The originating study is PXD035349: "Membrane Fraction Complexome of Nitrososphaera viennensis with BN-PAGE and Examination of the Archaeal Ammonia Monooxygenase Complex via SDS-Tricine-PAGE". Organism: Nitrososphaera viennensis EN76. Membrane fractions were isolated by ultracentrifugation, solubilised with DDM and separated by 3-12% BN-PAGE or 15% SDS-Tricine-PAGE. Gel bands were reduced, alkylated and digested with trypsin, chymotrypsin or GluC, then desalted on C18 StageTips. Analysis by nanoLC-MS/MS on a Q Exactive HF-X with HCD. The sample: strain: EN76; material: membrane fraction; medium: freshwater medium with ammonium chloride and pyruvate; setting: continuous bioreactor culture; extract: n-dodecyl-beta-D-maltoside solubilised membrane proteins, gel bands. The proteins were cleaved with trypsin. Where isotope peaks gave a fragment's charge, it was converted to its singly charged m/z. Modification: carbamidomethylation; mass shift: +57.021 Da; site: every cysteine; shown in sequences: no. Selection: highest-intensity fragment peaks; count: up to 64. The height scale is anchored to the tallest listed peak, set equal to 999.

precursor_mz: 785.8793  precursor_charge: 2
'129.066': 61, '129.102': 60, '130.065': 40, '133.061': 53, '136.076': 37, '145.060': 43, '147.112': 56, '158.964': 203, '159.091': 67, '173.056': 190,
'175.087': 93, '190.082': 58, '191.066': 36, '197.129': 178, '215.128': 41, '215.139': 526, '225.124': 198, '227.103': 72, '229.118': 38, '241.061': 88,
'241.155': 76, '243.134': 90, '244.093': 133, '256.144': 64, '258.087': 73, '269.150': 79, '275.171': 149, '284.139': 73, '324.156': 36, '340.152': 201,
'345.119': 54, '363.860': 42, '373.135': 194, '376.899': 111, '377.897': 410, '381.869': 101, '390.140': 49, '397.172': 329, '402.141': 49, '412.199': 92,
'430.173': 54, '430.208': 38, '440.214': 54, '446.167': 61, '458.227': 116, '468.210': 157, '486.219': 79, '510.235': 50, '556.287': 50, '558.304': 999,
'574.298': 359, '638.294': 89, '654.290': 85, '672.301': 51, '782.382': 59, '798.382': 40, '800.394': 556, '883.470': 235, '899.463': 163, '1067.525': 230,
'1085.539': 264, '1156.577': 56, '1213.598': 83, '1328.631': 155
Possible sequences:
1) EIDGAWVPEPW[Oxidation]GAK	60%
2) EIDGAWVPEP[Oxidation]WGAK	10%
Too few site-determining ions to place the modification firmly.
Measured neutral mass: 1569.744 Da
Annotated peaks for the first candidate:
m/z 800.394: y(7)
m/z 215.139: a(2)
m/z 574.298: y(5)
m/z 397.172: b(4)-H2O
m/z 1085.539: y(9)
m/z 1067.525: y(9)-H2O
m/z 340.152: b(3)-H2O
m/z 225.124: b(2)-H2O
m/z 173.056: internal DG
m/z 197.129: internal VP
m/z 899.463: y(8)
m/z 468.210: b(5)-H2O
m/z 1328.631: y(12)
m/z 275.171: y(3)
m/z 244.093: internal DGA
m/z 458.227: a(5)
m/z 243.134: b(2)
m/z 654.290: b(6)-H2O
m/z 1213.598: y(11)
m/z 486.219: b(5)
m/z 227.103: internal PE
m/z 159.091: imm. W
m/z 129.066: internal GA
m/z 129.102: y(1)-H2O
m/z 782.382: y(7)-H2O
m/z 1156.577: y(10)
m/z 147.112: y(1)
m/z 430.173: internal DGAW
m/z 672.301: b(6)
m/z 145.060: internal DG-CO
m/z 229.118: internal ID
m/z 324.156: internal PEP